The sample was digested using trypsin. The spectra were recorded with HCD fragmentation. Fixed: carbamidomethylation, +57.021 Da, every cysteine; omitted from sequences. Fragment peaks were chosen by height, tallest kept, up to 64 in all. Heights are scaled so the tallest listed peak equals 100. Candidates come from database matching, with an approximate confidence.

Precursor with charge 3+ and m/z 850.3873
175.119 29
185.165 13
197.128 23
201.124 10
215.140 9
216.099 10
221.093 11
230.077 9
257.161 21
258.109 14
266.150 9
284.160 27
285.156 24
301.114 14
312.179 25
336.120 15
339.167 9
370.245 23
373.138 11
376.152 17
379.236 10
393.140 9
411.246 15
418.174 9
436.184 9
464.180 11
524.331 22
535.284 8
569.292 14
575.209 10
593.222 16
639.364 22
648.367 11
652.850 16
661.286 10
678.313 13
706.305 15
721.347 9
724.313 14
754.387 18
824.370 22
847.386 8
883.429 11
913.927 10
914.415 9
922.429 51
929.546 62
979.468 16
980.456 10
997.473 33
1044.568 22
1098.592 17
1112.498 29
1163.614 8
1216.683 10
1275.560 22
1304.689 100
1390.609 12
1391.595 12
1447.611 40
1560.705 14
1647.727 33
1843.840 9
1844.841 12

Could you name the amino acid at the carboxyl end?
The residue is arginine (R).

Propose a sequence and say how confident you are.
1. YGDGAEIPVSLGDYDNEDDLVHR | very strong

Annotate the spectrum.
| m/z | ion |
|---|---|
| 922.429 | y16²⁺ |
| 1447.611 | y12 |
| 997.473 | y8 |
| 1647.727 | y14 |
| 1112.498 | y9 |
| 175.119 | y1 |
| 284.160 | internal-PVS |
| 312.179 | y2 |
| 197.128 | internal-PV |
| 1275.560 | y10 |
| 639.364 | y5 |
| 824.370 | y14²⁺ |
| 524.331 | y4 |
| 754.387 | y6 |
| 979.468 | y8-H2O |
| 593.222 | b6 |
| 706.305 | b7 |
| 411.246 | y3 |
| 336.120 | b3 |
| 258.109 | internal-GAE |
| 301.114 | internal-GDGA |
| 569.292 | internal-PVSLGD |
| 724.313 | y12²⁺ |
| 1560.705 | y13 |
| 678.313 | a7 |
| 1844.841 | y16 M+1 |
| 373.138 | internal-DGAE |
| 221.093 | b2 |
| 883.429 | y7 |
| 464.180 | b5 |
| 201.124 | internal-SL |
| 575.209 | b6-H2O |
| 230.077 | internal-DN |
| 1843.840 | y16 |
| 436.184 | a5 |
| 266.150 | internal-PVS-H2O |
| 393.140 | b4 |

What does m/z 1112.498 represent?
The signal at m/z 1112.498 corresponds to y9, namely the last 9 residues (DNEDDLVHR), charge 1+.

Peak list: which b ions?
b2, b3, b4, b5, b6 and b7.